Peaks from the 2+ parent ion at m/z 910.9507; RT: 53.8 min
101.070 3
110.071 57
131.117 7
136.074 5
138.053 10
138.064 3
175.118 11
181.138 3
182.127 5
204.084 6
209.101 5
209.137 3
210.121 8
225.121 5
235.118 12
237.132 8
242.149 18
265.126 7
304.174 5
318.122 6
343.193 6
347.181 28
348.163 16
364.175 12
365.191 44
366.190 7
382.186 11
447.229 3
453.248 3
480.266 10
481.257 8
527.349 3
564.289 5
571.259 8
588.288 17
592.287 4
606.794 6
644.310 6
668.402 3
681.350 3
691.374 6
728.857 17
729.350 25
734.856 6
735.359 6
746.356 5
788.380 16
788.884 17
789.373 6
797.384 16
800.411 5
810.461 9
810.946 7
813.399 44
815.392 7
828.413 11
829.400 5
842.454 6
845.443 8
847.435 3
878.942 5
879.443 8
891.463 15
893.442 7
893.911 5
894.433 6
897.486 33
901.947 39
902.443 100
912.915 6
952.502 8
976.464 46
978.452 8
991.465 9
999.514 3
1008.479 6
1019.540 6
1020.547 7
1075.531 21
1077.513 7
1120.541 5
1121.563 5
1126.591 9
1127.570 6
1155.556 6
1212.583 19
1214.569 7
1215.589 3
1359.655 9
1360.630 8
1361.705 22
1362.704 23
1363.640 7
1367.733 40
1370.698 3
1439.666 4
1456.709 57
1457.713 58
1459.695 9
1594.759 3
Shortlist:
1. QVHPFHVYPQPGMQR | 99%
Mods: none; Elemental formula: C83H121N25O20S; Mass error: -3.9 ppm; Explained intensity: 60%; Source protein: BAG family molecular chaperone regulator 3 (BAG3, O95817); Protein positions: 107-121; Species: Homo sapiens; Neutral mass: 1819.887 Da
Peak identities: 175.12 [y1 +R], 588.29 [y5], 813.40 [y7 +PQ], 976.46 [y8 +Y], 1075.53 [y9 +V], 1212.58 [y10 +H], 606.79 [y10(2+)], 1359.66 [y11 +F], 1456.71 [y12 +P], 728.86 [y12(2+)], 797.38 [y13(2+) +H], 365.19 [b3 +QVH], 845.44 [b7], 571.26 [y5-17], 1439.67 [y12-17], 788.88 [y13-17(2+)], 210.12 [b2-18], 347.18 [b3-18], 348.16 [b3-17], 592.29 [b5-17], 729.35 [b6-17], 828.41 [b7-17], 991.47 [b8-17], 1215.59 [b10-18], 815.39 [b14-17(2+)], 101.07 [a1], 901.95 [prec-18(2+)], 902.44 [prec-17(2+)], 209.14 [internal-VH-28], 235.12 [internal-HP], 237.13 [internal-VH], 382.19 [internal-HPF], 481.26 [internal-VHPF], 110.07 [Imm-H], 136.07 [Imm-Y], 1457.71 [y12 iso1]

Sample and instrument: The material is from Homo sapiens. Sample conditions: material: cultured cells; method: SILAC triplex (light, medium, heavy), Q Exactive HCD DDA; mixed cell types: embryonic stem cells, embryonic stem cell-derived MSC, bone marrow-derived MSC; extract: cytosolic protein fraction; fraction: 12. The proteins were cleaved with trypsin. Fragmentation: HCD.